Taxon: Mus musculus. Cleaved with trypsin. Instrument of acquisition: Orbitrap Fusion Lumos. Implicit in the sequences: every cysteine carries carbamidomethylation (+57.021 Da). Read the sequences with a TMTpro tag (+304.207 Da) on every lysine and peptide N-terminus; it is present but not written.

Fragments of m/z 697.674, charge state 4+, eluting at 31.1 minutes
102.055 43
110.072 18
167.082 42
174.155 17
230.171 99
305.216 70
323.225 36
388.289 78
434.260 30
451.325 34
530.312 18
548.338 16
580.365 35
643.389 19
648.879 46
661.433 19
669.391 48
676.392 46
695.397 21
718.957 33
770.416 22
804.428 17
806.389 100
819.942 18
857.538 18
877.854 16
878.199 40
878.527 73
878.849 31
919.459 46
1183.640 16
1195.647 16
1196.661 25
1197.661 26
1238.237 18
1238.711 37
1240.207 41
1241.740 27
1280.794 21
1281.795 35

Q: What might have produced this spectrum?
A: EEQDIKPVIKDEK
Confidence: secure
Other contenders: nothing close

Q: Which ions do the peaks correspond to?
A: 102.055 [immonium E], 305.216 [intact tag], 434.260 [b_1], 451.325 [y_1], 580.365 [y_2], 661.433 [y_9+++], 676.392 [b_6++], 695.397 [y_3], 718.957 [y_7++], 806.389 [b_4], 919.459 [b_5]

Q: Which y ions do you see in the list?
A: y1, y2, y3, y7 and y9.

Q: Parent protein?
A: Scaffold attachment factor B2 (Safb2, Q80YR5), residues 430 to 442.